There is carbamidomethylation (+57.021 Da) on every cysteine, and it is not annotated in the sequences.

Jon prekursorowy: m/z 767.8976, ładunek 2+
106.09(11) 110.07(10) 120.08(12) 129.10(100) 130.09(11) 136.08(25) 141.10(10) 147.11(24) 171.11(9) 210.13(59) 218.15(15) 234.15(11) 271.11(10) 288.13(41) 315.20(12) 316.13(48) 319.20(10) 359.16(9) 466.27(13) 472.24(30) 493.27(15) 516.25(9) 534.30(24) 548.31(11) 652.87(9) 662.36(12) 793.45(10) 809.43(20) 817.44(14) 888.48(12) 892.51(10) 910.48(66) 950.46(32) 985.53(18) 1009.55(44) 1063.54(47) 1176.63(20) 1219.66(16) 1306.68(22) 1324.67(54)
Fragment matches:
- 129.10: y1-H2O
- 130.09: y1-NH3
- 147.11: y1
- 234.15: y2
- 359.16: b3
- 472.24: b4
- 516.25: internal IICE
- 548.31: y5
- 652.87: y11^2
- 950.46: y8
- 1063.54: y9
- 1176.63: y10
Peptide call: DDKIICEINSLSK - 0.90
Mods: only the fixed ones
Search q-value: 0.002
Measured neutral mass: 1533.781 Da
Stretches of unproven order: C6-I8, N9-L11

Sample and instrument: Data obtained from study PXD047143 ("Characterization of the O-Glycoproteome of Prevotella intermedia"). Sample: Prevotella intermedia ATCC 25611 = DSM 20706. Recorded for this sample: strain: ATCC 25611. Protease used: trypsin. Data were collected on Orbitrap Fusion Lumos.